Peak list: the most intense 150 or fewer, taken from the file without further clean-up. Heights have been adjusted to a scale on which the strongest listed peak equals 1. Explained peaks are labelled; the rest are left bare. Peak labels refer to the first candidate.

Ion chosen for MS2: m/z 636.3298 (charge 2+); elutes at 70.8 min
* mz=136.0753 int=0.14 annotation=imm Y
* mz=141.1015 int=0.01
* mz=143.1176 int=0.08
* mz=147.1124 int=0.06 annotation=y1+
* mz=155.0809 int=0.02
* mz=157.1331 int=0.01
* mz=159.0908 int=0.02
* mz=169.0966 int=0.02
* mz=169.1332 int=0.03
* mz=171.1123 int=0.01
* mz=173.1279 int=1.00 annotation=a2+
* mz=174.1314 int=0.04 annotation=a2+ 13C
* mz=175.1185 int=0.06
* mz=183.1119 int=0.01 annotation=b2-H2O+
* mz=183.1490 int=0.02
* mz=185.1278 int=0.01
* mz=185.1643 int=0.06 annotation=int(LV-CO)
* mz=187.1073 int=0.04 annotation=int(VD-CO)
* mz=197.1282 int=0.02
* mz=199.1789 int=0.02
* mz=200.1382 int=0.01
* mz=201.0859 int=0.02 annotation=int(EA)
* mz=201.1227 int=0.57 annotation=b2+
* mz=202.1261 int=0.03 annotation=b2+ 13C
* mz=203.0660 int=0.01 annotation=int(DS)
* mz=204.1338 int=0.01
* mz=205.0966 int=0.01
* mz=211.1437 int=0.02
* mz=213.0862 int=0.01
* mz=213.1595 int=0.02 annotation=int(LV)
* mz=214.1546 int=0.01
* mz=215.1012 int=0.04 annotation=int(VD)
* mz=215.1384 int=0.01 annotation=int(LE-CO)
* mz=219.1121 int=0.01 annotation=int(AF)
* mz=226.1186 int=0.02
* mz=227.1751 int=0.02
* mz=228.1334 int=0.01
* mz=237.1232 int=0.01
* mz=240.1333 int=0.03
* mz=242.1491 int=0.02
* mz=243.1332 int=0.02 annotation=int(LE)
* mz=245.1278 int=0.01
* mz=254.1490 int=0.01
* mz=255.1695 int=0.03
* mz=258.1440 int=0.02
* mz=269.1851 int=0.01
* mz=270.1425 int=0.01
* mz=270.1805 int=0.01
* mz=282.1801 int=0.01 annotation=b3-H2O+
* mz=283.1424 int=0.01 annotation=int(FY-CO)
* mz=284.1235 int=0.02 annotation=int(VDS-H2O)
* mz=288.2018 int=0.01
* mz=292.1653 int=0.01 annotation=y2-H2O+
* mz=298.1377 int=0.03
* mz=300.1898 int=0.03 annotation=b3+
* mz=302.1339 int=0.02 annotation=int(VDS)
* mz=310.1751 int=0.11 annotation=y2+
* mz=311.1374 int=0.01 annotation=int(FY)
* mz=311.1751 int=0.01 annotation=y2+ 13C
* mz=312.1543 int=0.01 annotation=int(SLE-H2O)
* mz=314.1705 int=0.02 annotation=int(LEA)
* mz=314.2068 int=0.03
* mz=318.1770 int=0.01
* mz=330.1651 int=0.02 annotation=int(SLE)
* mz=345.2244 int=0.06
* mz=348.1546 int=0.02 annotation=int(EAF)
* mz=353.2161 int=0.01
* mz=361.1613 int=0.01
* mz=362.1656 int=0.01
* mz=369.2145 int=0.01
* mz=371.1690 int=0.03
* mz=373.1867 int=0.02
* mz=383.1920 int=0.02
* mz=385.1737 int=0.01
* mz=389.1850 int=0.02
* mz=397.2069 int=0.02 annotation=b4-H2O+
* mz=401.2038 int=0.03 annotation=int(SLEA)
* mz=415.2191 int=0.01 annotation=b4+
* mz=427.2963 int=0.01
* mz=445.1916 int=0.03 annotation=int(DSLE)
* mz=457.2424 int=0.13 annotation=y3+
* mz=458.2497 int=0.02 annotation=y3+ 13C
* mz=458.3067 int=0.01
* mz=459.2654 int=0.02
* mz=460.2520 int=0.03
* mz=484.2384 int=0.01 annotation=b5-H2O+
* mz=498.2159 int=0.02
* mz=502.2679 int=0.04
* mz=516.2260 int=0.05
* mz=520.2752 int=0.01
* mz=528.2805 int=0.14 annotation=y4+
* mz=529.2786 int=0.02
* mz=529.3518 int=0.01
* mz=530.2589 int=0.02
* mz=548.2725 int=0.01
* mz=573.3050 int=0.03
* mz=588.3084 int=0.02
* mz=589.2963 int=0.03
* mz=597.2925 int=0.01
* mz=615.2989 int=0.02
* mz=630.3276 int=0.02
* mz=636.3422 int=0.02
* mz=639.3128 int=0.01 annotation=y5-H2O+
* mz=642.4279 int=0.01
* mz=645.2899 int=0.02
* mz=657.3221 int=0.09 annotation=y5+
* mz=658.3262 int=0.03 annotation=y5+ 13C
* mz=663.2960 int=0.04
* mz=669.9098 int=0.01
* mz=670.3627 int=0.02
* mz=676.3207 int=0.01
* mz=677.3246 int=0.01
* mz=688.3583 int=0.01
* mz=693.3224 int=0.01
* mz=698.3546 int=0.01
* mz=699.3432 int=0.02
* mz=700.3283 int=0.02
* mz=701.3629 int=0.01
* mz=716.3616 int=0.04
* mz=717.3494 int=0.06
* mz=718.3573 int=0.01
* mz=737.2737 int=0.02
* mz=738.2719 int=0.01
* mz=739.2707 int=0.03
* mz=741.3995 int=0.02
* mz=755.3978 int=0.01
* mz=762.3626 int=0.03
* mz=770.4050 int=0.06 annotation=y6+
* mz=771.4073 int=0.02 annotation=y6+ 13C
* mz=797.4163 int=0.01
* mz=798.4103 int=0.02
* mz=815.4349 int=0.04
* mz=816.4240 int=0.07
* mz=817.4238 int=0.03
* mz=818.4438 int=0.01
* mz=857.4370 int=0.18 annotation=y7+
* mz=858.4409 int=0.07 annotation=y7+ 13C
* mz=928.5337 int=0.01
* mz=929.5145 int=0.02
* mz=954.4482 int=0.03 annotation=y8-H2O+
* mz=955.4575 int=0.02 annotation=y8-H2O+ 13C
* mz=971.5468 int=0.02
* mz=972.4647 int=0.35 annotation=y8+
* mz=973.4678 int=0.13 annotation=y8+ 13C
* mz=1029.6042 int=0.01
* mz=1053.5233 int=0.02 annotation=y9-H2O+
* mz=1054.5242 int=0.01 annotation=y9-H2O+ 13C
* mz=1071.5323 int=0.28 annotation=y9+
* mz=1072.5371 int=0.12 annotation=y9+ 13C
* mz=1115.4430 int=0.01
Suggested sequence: SLVDSLEAFYK
Est. probability: 0.99
Modifications: none
Theoretical neutral mass: 1270.6445 Da
Error: +0.4 ppm
Share of listed intensity explained: 70%
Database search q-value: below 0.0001
From protein: Uncharacterized protein (PHATRDRAFT_49053, B7G9C2)
Species: Phaeodactylum tricornutum
Stretches of unproven order: S1-L2

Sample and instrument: The sample comes from Phaeodactylum tricornutum. Experimental condition: material: cells. Protease: trypsin. The instrument in this experiment was Q Exactive Plus.